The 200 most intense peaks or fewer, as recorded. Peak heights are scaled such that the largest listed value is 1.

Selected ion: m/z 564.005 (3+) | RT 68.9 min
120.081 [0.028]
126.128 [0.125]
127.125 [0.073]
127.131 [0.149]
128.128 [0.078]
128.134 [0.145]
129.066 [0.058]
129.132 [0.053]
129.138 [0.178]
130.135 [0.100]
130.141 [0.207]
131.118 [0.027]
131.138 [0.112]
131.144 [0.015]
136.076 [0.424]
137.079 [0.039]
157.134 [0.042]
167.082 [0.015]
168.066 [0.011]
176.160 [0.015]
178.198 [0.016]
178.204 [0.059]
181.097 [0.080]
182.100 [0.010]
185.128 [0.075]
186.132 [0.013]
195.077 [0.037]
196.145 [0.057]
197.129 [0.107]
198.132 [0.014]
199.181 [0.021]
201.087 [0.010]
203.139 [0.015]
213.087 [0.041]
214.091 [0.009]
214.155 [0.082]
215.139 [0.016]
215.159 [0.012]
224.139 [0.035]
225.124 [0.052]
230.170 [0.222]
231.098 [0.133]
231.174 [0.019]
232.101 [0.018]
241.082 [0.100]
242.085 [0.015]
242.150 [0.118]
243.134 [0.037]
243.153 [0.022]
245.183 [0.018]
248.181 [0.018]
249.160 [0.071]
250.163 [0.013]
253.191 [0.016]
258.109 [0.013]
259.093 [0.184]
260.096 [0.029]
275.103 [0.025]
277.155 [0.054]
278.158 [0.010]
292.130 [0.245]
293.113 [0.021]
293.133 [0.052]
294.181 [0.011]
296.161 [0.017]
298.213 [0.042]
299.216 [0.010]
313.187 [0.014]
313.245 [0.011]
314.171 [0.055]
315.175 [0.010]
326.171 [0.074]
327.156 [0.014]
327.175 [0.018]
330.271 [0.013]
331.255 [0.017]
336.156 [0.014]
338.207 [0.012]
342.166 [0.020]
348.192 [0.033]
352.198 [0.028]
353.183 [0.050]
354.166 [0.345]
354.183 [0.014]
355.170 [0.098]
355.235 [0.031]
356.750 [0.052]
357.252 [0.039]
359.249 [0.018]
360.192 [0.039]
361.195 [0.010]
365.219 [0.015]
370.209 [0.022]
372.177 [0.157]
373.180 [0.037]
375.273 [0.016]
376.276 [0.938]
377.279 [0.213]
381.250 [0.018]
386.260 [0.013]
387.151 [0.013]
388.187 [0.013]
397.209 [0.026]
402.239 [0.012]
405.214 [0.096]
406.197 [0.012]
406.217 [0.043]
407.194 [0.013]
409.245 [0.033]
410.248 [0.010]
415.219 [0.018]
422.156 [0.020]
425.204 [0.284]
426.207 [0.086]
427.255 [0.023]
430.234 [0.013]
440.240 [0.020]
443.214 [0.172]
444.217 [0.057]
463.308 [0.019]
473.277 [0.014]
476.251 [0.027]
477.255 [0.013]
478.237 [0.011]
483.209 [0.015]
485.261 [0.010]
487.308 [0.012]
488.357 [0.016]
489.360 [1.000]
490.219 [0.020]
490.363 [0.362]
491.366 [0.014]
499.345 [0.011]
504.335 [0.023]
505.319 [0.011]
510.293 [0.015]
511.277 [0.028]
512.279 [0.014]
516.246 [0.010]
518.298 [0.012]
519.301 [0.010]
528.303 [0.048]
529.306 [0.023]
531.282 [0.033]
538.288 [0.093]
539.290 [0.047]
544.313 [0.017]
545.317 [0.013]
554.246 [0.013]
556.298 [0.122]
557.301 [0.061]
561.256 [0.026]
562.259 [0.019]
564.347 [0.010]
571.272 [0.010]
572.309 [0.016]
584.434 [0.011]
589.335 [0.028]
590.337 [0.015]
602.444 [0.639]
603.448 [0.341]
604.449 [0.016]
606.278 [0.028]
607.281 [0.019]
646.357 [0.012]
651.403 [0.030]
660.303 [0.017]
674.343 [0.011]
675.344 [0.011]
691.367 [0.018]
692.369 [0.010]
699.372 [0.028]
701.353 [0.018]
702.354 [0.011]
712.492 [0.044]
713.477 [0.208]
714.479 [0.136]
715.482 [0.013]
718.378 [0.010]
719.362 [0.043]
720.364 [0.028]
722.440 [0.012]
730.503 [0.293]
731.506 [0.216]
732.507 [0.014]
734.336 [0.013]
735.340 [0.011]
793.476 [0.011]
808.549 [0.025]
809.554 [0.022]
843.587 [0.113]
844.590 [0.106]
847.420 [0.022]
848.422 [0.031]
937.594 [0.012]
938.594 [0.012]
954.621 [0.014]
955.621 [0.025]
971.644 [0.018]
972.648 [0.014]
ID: EELALYQIQLLK[+229.1629], probability 99%
PTMs: a TMT 6/10/11-plex tag on K12
Calculated monoisotopic mass: 1688.9916 Da
Explained intensity: 82%
Bonds covered: 10 of 11
Protein: Bifunctional coenzyme A synthase (Coasy, Q9DBL7)
Observed mass: 1688.993 Da
Residues whose order the peaks leave open: none
Identified fragments: reporter ion (126.128), reporter ion (127.125), reporter ion (127.131), reporter ion (128.128), reporter ion (128.134), reporter ion (129.132), reporter ion (129.138), reporter ion (130.135), reporter ion (130.141), reporter ion (131.138), reporter ion (131.144), Imm-Y (136.076), Imm-Y iso1 (137.079), int LA-28 (157.134), int LA (185.128), int LA iso1 (186.132), int QI-28 (214.155), int EL-28 (215.139), int QI-28 iso1 (215.159), int EL-18 (225.124), tag ion (230.170), a2 (231.098), tag ion iso1 (231.174), a2 iso1 (232.101), b2-18 (241.082), b2-18 iso1 (242.085), int QI (242.150), int EL (243.134), int QI iso1 (243.153), y2^2+ (245.183), int LY-28 (249.160), int LY-28 iso1 (250.163), b2 (259.093), b2 iso1 (260.096), int LY (277.155), int LY iso1 (278.158), int YQ (292.130), int YQ iso1 (293.133), int ELA-18 (296.161), int LAL (298.213), int LAL iso1 (299.216), int ELA (314.171), int ELA iso1 (315.175), int ALY (348.192), b3-18 (354.166), b3-18 iso1 (355.170), int IQL (355.235), y1-17 (359.249), int QIQ (370.209), b3 (372.177), b3 iso1 (373.180), y1 (376.276), y1 iso1 (377.279), int LYQ (405.214), int LYQ iso1 (406.217), a4 (415.219), b4-18 (425.204), b4-18 iso1 (426.207), int ELAL (427.255), b4 (443.214), b4 iso1 (444.217), int ALYQ (476.251), int ALYQ iso1 (477.255), y2 (489.360), y2 iso1 (490.363), y2 iso2 (491.366), int LYQI (518.298), a5 (528.303), a5 iso1 (529.306), b5-18 (538.288), b5-18 iso1 (539.290), b5 (556.298), b5 iso1 (557.301), y3-18 (584.434), y3 (602.444), y3 iso1 (603.448), y3 iso2 (604.449), y9-17^2+ (651.403), a6 (691.367), a6 iso1 (692.369), b6-18 (701.353), b6-18 iso1 (702.354), y4-18 (712.492), y4-17 (713.477), y4-17 iso1 (714.479), y4-17 iso2 (715.482), b6 (719.362), b6 iso1 (720.364), y4 (730.503), y4 iso1 (731.506), y4 iso2 (732.507), y5 (843.587), y5 iso1 (844.590), b7 (847.420), y6-17 (954.621), y6 (971.644), y6 iso1 (972.648)

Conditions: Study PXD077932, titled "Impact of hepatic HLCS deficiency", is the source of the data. This one is from Mus musculus. Liver lysed in 8 M urea/TEAB, digested with LysC and trypsin, TMT 10-plex labelled, basic pH reverse-phase fractionation into 24 fractions, each run 2 h on Easy nLC 1200 with Orbitrap Fusion Lumos, HCD MS2. Recorded for this sample: run type: fraction series; material: liver; genotype: Hlcs floxed; time: 24 h fasted; tmt mix: eGFP-injected control and iCre-injected Hlcs liver knockout; fraction: 4. Proteins were cut into peptides with trypsin. Measured on Orbitrap Fusion Lumos (HCD).